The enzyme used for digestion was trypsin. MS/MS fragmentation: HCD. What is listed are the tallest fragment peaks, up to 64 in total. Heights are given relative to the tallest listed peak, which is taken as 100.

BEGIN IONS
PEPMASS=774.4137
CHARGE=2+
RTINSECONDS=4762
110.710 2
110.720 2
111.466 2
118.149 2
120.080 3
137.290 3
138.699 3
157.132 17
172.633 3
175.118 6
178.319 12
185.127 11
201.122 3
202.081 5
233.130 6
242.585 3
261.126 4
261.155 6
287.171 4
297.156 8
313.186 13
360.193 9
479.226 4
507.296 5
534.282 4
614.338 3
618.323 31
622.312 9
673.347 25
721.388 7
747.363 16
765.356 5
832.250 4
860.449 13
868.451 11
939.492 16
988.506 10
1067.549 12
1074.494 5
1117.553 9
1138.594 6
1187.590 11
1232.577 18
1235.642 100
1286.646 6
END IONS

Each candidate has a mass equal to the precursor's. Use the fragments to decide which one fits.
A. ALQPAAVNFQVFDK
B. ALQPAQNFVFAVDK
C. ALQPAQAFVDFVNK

Choice C (ALQPAQAFVDFVNK).

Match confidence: near certain, 99%
Assignments: 120.080 -> immonium F, 157.132 -> a2, 185.127 -> b2, 261.155 -> y2, 297.156 -> internal QPA, 313.186 -> b3, 507.296 -> y4, 534.282 -> y9²⁺, 618.323 -> y11²⁺, 622.312 -> y5, 673.347 -> y12-H2O²⁺, 721.388 -> y6, 868.451 -> y7, 939.492 -> y8, 1067.549 -> y9, 1138.594 -> y10, 1235.642 -> y11